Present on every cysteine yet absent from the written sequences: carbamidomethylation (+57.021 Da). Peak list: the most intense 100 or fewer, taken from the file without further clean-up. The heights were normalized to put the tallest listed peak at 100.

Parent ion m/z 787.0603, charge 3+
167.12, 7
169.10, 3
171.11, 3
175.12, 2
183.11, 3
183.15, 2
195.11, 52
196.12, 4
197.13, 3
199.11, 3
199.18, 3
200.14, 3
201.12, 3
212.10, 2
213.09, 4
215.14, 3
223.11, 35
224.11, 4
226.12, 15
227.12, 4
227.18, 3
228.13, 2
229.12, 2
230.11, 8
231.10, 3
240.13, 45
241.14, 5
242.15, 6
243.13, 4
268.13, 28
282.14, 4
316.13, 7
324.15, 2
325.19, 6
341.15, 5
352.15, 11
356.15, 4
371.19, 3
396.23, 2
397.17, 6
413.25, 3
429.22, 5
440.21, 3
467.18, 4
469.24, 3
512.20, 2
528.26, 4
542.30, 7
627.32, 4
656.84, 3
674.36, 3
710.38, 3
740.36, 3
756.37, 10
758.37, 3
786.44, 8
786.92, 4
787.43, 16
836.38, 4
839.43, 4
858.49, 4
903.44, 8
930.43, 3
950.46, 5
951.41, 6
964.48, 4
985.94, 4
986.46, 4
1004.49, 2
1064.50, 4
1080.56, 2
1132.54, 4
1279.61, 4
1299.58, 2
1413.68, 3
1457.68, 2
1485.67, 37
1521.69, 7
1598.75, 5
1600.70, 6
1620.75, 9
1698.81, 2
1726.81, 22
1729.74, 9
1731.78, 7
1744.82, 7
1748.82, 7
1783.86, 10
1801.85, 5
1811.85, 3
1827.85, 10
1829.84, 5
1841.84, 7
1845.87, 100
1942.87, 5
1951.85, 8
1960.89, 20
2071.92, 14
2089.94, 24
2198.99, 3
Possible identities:
#1 HLNYVEFTQFLQELQLEHA (good)
Modified residues: none
Elemental formula: C109H159N27O32
Theoretical neutral mass: 2358.1644 Da
Mass error: -2.3 ppm
Share of listed intensity explained: 10%
Backbone bonds with an ion: 12 of 18
Taxon: Mus musculus
Neutral mass: 2358.159 Da
Specificity: one end was not made by the enzyme
Order not shown by the fragments: H1-Y4, L11-Q12, L14-Q15, H18-A19
Identified fragments: 226.12 y4-H2O^2, 227.12 y2, 356.15 y3, 469.24 y4, 528.26 b4, 627.32 b5, 710.38 y6, 756.37 b6, 839.43 y7, 903.44 b7, 950.46 y8-NH3, 986.46 b8-H2O, 1004.49 b8, 1080.56 y9, 1132.54 b9, 1279.61 b10

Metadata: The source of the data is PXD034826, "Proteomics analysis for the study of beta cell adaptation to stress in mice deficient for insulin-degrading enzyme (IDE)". Organism of origin: Mus musculus. Conditions of this sample: strain: NOD; material: pancreatic islets. The digestion used trypsin. Instrument: timsTOF. These are deconvoluted peaks, so an ion of higher charge, the precursor included, can appear at its 1+ m/z.